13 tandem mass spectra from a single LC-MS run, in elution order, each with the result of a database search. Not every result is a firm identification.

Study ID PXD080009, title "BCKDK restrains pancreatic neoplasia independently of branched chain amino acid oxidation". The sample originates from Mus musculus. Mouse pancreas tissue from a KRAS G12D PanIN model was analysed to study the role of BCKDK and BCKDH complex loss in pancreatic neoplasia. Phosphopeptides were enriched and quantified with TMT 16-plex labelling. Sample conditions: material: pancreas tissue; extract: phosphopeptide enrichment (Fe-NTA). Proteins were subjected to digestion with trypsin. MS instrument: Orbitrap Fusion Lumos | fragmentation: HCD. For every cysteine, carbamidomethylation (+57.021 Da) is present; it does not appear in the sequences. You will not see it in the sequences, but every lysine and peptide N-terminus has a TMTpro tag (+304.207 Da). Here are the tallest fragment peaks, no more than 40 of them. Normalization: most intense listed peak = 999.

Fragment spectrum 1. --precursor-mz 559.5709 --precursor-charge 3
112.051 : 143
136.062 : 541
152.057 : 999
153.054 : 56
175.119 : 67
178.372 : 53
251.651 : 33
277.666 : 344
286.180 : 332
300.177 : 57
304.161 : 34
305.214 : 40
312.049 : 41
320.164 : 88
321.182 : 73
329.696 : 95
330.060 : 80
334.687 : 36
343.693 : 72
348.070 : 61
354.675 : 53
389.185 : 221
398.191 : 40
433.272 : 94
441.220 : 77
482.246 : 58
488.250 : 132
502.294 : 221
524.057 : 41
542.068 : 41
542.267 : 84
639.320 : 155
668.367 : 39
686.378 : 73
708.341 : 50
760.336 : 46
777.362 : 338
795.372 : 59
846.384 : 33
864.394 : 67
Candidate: QS[Phospho]PSSS[Phospho]PTHER
Chance of being right: 98%
Intensity explained: 22%
Protein: Choline-phosphate cytidylyltransferase A (Pcyt1a, P49586)
Protein's organism: Mus musculus
Ions assigned:
m/z 175.119: y1
m/z 304.161: y2
m/z 305.214: cleaved tag
m/z 320.164: y5^2
m/z 354.675: y6-98^2
m/z 398.191: y7-98^2
m/z 433.272: b1
m/z 441.220: y3
m/z 502.294: b2-98
m/z 542.267: y4
m/z 639.320: y5
m/z 686.378: b4-98
m/z 708.341: y6-98
m/z 795.372: y7-98

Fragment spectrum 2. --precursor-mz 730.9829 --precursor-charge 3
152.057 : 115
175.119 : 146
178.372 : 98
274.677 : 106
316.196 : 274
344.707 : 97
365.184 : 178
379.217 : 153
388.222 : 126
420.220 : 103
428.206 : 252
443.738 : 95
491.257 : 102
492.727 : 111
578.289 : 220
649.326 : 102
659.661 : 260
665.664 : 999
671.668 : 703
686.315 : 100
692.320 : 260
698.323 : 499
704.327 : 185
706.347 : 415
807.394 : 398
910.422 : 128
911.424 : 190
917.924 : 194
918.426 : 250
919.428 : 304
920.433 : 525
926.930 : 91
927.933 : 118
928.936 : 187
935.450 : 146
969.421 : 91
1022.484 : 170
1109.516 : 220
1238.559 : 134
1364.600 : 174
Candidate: SRT[Phospho]GS[Phospho]ESSQTGASATSGR
Chance of being right: 70%
Competing matches: S[Phospho]RTGS[Phospho]ESSQTGASATSGR (prob. 30%)
Positional isomers that this scan does not fully resolve.
Protein: Eukaryotic translation initiation factor 4B (Eif4b, Q8BGD9)
Protein's organism: Mus musculus
Ions assigned for the leading candidate:
m/z 175.119: y1
m/z 274.677: b2^2
m/z 316.196: b3-98^2
m/z 344.707: b4-98^2
m/z 365.184: b3^2
m/z 420.220: y4
m/z 428.206: b5-98^2
m/z 491.257: y5
m/z 492.727: b6-98^2
m/z 578.289: y6
m/z 649.326: y7
m/z 698.323: precursor-98^3
m/z 706.347: y8
m/z 807.394: y9
m/z 918.426: y10-17
m/z 935.450: y10
m/z 1022.484: y11
m/z 1109.516: y12
m/z 1238.559: y13
m/z 1364.600: y15-98

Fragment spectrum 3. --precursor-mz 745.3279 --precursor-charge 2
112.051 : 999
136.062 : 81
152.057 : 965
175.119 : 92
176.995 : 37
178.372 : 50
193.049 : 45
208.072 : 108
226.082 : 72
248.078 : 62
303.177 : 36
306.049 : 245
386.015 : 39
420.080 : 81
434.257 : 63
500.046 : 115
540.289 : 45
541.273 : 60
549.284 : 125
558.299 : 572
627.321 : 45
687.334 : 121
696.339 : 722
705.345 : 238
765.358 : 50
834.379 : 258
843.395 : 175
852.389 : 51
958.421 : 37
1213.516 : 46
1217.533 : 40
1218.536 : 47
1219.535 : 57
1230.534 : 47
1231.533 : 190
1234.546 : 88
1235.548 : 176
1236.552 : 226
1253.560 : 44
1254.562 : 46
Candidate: EDSES[Phospho]PGTQR
Chance of being right: 99%
Intensity explained: 35%
Protein: Jupiter microtubule associated homolog 1 (Jpt1, P97825)
Protein's organism: Mus musculus
Ions assigned:
m/z 175.119: y1
m/z 303.177: y2
m/z 434.257: b1
m/z 540.289: y5-18
m/z 541.273: y5-17
m/z 549.284: b2
m/z 558.299: y5
m/z 627.321: y6-98
m/z 696.339: precursor-98^2
m/z 765.358: b4
m/z 834.379: b5-98
m/z 843.395: y8-98
m/z 958.421: y9-98

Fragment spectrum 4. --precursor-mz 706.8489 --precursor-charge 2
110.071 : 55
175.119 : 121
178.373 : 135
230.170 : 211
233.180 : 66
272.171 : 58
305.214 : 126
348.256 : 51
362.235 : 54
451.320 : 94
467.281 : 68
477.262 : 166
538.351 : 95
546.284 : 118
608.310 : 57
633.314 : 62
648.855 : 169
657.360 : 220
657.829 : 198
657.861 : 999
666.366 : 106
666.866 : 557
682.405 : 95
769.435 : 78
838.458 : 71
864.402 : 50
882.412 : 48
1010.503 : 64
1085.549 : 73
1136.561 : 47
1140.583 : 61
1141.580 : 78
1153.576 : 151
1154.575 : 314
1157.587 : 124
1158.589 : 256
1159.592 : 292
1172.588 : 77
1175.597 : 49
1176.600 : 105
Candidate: GDS[Phospho]SGSSK
Chance of being right: 98%
Intensity explained: 35%
Protein: R3H domain containing 1 (R3hdm1, E9Q9Q2)
Protein's organism: Mus musculus
Ions assigned:
m/z 305.214: cleaved tag
m/z 362.235: b1
m/z 451.320: y1
m/z 477.262: b2
m/z 538.351: y2
m/z 546.284: b3-98
m/z 633.314: b4-98
m/z 657.861: precursor-98^2
m/z 682.405: y4
m/z 769.435: y5
m/z 838.458: y6-98
m/z 864.402: b7-98

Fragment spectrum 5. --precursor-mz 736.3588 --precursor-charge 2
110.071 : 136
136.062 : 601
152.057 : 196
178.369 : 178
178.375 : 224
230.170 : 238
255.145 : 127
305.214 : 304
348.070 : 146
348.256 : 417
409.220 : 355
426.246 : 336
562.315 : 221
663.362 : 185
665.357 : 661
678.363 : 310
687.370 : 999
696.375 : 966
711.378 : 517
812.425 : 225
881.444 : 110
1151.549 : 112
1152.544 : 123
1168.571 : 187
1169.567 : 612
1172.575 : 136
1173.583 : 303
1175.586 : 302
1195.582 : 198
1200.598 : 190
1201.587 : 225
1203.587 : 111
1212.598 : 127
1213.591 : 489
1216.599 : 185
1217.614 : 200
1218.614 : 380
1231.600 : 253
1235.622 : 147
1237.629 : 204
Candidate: STS[Phospho]TPTSPGPR
Chance of being right: 65%
Competing matches: S[Phospho]TSTPTSPGPR (prob. 10%); ST[Phospho]STPTSPGPR (prob. 10%)
Positional isomers that this scan does not fully resolve.
Protein: Ataxin-2-like protein (Atxn2l, Q7TQH0)
Protein's organism: Mus musculus
Ions assigned for the leading candidate:
m/z 255.145: y2-17
m/z 305.214: cleaved tag
m/z 409.220: y4-17
m/z 426.246: y4
m/z 562.315: b3-98
m/z 663.362: b4-98
m/z 687.370: precursor-98^2
m/z 711.378: y7
m/z 812.425: y8
m/z 881.444: y9-98

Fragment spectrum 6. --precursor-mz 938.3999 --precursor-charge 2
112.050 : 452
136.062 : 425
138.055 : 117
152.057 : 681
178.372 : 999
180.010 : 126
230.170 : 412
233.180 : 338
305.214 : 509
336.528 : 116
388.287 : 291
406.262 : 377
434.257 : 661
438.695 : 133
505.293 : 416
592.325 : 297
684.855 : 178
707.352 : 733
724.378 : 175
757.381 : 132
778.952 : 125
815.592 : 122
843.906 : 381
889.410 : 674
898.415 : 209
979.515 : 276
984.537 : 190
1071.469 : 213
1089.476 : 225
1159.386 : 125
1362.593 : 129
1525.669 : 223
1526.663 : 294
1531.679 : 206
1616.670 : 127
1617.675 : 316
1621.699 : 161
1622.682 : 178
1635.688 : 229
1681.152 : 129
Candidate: EASDKCS[Phospho]CCA
Chance of being right: 99%
Intensity explained: 34%
Protein: Metallothionein-2 (Mt2, P02798)
Protein's organism: Mus musculus
Ions assigned:
m/z 305.214: cleaved tag
m/z 406.262: a1
m/z 434.257: b1
m/z 505.293: b2
m/z 592.325: b3
m/z 684.855: b7-98^2
m/z 707.352: b4
m/z 889.410: precursor-98^2
m/z 1071.469: y6-98

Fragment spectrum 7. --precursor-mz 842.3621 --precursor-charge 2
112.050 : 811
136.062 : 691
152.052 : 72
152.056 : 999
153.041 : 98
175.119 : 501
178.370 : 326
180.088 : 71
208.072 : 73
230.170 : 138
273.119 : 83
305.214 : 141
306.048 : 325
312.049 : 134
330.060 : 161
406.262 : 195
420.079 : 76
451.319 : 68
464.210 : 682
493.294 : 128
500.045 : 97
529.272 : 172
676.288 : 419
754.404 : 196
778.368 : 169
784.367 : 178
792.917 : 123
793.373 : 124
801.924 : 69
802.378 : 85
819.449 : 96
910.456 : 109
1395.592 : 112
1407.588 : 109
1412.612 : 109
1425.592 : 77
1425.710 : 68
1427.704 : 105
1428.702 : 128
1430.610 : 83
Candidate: TSFNSS[Phospho]PDSSDR
Chance of being right: 85%
Competing matches: TSFNS[Phospho]SPDSSDR (prob. 15%)
Positional isomers that this scan does not fully resolve.
Intensity explained: 31%
Protein: Connector enhancer of kinase suppressor of Ras 1 (Cnksr1, A2A9K7)
Protein's organism: Mus musculus
Ions assigned for the leading candidate:
m/z 175.119: y1
m/z 273.119: y2-17
m/z 305.214: cleaved tag
m/z 406.262: b1
m/z 464.210: y4
m/z 493.294: b2
m/z 676.288: y6
m/z 754.404: b4
m/z 793.373: precursor-98^2
m/z 910.456: b6-98

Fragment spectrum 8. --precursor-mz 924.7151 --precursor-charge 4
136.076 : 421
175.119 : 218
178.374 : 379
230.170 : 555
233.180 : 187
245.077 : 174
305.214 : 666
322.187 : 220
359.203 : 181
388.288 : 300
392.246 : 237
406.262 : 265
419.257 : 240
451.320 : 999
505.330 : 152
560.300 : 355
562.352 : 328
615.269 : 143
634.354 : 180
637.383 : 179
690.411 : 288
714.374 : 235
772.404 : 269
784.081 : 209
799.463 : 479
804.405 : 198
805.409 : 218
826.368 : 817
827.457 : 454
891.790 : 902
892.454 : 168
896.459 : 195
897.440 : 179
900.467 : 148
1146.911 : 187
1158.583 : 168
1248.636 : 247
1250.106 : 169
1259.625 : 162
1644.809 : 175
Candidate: NTCNSTEKPEELVRT[Phospho]PEEANAGEK
Chance of being right: 45%
Competing matches: NT[Phospho]CNSTEKPEELVRTPEEANAGEK (prob. 10%); NTCNS[Phospho]TEKPEELVRTPEEANAGEK (prob. 5%)
Positional isomers that this scan does not fully resolve.
Ions assigned for the leading candidate:
m/z 305.214: cleaved tag
m/z 419.257: b1
m/z 451.320: y1
m/z 562.352: y2-18
m/z 637.383: y3
m/z 690.411: y4-18
m/z 772.404: b8^2
m/z 1248.636: y9

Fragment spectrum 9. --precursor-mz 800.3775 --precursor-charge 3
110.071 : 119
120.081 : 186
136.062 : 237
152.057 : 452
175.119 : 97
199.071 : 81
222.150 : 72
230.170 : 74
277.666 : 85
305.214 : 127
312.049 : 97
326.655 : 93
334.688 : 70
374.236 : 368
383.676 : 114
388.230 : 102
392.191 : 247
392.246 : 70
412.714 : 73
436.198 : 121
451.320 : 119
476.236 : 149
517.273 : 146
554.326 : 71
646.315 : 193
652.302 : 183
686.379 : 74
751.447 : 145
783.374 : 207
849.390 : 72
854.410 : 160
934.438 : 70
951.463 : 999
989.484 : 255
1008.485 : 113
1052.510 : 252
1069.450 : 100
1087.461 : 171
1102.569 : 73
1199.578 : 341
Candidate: S[Phospho]PTNSSEIFTPAHEENVR
Chance of being right: 90%
Intensity explained: 64%
Protein: Mapk-regulated corepressor-interacting protein 1 (Mcrip1, Q3UGS4)
Protein's organism: Mus musculus
Ions assigned:
m/z 110.071: immonium H
m/z 120.081: immonium F
m/z 175.119: y1
m/z 305.214: cleaved tag
m/z 383.676: y6-17^2
m/z 388.230: y3
m/z 392.191: y6^2
m/z 476.236: y8^2
m/z 517.273: y4
m/z 646.315: y5
m/z 652.302: b3-18
m/z 686.379: b4-98
m/z 783.374: y6
m/z 854.410: y7
m/z 934.438: y8-17
m/z 951.463: y8
m/z 989.484: b7-98
m/z 1052.510: y9
m/z 1069.450: b7-18
m/z 1087.461: b7
m/z 1102.569: b8-98
m/z 1199.578: y10

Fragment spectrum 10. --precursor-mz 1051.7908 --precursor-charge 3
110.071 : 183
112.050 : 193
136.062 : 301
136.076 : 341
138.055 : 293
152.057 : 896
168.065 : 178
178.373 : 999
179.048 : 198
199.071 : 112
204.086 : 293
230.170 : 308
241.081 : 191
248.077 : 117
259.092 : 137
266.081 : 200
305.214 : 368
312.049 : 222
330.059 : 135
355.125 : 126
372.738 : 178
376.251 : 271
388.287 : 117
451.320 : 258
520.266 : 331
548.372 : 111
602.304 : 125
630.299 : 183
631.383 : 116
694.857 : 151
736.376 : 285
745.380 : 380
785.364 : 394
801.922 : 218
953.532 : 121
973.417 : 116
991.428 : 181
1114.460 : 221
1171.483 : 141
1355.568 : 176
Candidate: S[Phospho]RTLS[Phospho]QSSESGTLPSGPPGHTMEVSC
Chance of being right: 35%
Competing matches: SRT[Phospho]LS[Phospho]QSSESGTLPSGPPGHTMEVSC (prob. 15%); S[Phospho]RTLSQSSES[Phospho]GTLPSGPPGHTMEVSC (prob. 5%); S[Phospho]RTLSQSS[Phospho]ESGTLPSGPPGHTMEVSC (prob. 5%)
Positional isomers that this scan does not fully resolve.
Ions assigned for the leading candidate:
m/z 110.071: immonium H
m/z 179.048: y1
m/z 266.081: y2
m/z 305.214: cleaved tag
m/z 372.738: b4-98^2
m/z 520.266: b6-98^2
m/z 631.383: b3-98
m/z 991.428: b5-18
m/z 1114.460: y10
m/z 1171.483: y11
m/z 1355.568: y13

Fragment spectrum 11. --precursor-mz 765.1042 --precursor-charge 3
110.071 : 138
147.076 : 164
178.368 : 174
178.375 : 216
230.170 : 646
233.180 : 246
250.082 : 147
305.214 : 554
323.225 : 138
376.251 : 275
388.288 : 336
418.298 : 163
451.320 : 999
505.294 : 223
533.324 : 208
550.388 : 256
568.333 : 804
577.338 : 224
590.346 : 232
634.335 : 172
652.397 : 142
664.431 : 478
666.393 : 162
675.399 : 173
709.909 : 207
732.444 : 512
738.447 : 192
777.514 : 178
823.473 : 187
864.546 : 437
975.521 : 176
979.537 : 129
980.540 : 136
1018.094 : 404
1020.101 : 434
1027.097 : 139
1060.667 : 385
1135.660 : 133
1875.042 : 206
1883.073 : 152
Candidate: AEEKS[Phospho]PVSINVK
Chance of being right: 99%
Intensity explained: 53%
Protein: Cyclin-L1 (Ccnl1, Q52KE7)
Protein's organism: Mus musculus
Ions assigned:
m/z 305.214: cleaved tag
m/z 376.251: b1
m/z 451.320: y1
m/z 505.294: b2
m/z 550.388: y2
m/z 568.333: b5-98^2
m/z 634.335: b3
m/z 664.431: y3
m/z 666.393: b7-98^2
m/z 709.909: b8-98^2
m/z 732.444: precursor-98^3
m/z 777.514: y4
m/z 823.473: b10-98^2
m/z 864.546: y5
m/z 1060.667: y7
m/z 1135.660: b5-98

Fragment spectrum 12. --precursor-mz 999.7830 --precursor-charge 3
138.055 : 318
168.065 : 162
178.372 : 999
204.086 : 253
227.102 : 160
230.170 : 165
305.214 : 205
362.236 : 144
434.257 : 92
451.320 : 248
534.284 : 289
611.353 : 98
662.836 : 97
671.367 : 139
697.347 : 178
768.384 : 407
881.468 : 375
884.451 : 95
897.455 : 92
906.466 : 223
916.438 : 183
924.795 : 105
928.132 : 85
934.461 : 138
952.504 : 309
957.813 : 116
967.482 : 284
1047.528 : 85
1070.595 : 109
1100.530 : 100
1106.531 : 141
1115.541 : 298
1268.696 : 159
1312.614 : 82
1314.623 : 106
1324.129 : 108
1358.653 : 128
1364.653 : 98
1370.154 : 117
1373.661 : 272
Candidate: GGDYALAPGSQSS[Phospho]EMS[Phospho]LRDCK
Chance of being right: 30%
Competing matches: GGDYALAPGS[Phospho]QSSEMS[Phospho]LRDCK (prob. 25%); GGDYALAPGSQS[Phospho]SEMS[Phospho]LRDCK (prob. 15%); GGDYALAPGS[Phospho]QSS[Phospho]EMSLRDCK (prob. 5%)
Positional isomers that this scan does not fully resolve.
Ions assigned for the leading candidate:
m/z 305.214: cleaved tag
m/z 362.236: b1
m/z 451.320: y1
m/z 534.284: b3
m/z 611.353: y2
m/z 662.836: y8-98^2
m/z 697.347: b4
m/z 768.384: b5
m/z 881.468: b6
m/z 952.504: b7

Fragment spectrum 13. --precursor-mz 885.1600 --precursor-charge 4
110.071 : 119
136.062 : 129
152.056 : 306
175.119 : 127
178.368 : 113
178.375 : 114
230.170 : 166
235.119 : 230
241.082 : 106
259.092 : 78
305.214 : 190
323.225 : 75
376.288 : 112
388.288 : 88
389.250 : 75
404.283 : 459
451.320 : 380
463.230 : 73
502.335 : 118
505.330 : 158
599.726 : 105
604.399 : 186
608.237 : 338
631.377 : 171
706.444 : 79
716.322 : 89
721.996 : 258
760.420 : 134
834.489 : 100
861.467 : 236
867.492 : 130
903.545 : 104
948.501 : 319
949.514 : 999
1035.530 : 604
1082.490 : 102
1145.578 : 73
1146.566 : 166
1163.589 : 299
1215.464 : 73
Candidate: VTVTEDPHIDS[Phospho]HDNDSDIQSSTEELTLR
Chance of being right: 60%
Competing matches: VTVTEDPHIDSHDNDS[Phospho]DIQSSTEELTLR (prob. 40%)
Positional isomers that this scan does not fully resolve.
Protein: Microtubule-associated tumor suppressor 1 homolog (Mtus1, Q5HZI1)
Protein's organism: Mus musculus
Ions assigned for the leading candidate:
m/z 110.071: immonium H
m/z 175.119: y1
m/z 235.119: int. PH
m/z 241.082: int. EE-18
m/z 259.092: int. EE
m/z 305.214: cleaved tag
m/z 376.288: a1
m/z 389.250: y3
m/z 404.283: b1
m/z 463.230: int. DPHI
m/z 502.335: y4
m/z 505.330: b2
m/z 604.399: b3
m/z 631.377: y5
m/z 760.420: y6
m/z 834.489: b5
m/z 861.467: y7
m/z 948.501: y8
m/z 949.514: b6
m/z 1035.530: y9
m/z 1082.490: b17-98^2
m/z 1145.578: y10-18
m/z 1146.566: y10-17
m/z 1163.589: y10